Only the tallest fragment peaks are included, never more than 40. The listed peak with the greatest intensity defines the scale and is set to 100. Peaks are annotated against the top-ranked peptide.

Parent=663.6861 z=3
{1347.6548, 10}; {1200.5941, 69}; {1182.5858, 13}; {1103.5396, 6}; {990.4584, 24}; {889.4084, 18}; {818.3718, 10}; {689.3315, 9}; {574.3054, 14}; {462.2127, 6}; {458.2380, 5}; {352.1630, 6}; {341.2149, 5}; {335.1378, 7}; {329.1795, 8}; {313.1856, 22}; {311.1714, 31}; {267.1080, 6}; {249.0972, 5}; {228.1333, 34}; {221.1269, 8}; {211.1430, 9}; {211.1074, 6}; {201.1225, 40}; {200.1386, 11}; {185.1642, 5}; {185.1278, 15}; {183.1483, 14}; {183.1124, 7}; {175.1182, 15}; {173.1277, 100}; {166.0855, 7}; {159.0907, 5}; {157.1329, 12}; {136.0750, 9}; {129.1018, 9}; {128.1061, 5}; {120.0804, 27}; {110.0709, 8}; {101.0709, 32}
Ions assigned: 175.1182 -> y1 | 574.3054 -> y4 | 689.3315 -> y5 | 818.3718 -> y6 | 889.4084 -> y7 | 990.4584 -> y8 | 1103.5396 -> y9 | 1200.5941 -> y10 | 1347.6548 -> y11 | 201.1225 -> b2 | 1182.5858 -> y10-H2O | 183.1124 -> b2-H2O | 173.1277 -> a2 | 183.1483 -> int(PL-CO) | 200.1386 -> int(IN-CO) | 211.1430 -> int(PL) | 228.1333 -> int(IN) | 311.1714 -> int(NLT-H2O) | 329.1795 -> int(NLT) | 341.2149 -> int(INL) | 110.0709 -> immonium H | 120.0804 -> immonium F | 136.0750 -> immonium Y
ID: TVINLTFPLTAEDYVHR
Estimated probability: 99%
Modifications: none; Chemical formula: C91H141N23O27; Calculated monoisotopic mass: 1988.0367 Da; Matched intensity: 75%; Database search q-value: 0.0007; Protein: ATP-dependent RNA helicase DBP3 (DASC09_006320, A0AAV5QF75); Location: 428-444; Neutral mass: 1988.036 Da; Stretches of unproven order: T1-V2, I3-T6, Y14-H16

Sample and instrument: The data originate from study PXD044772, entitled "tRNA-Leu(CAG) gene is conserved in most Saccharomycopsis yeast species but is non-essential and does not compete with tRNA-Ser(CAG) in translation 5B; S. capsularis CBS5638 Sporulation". Organism(s): Saccharomycopsis capsularis. Experimental condition: strain: CBS5638; material: cells; treatment: sporulation; time: 24 days; medium: YM agar. Proteins were proteolysed with trypsin. Data were collected on Q Exactive. The peak lists were processed by MaxQuant, which moves fragments of known charge to their 1+ m/z.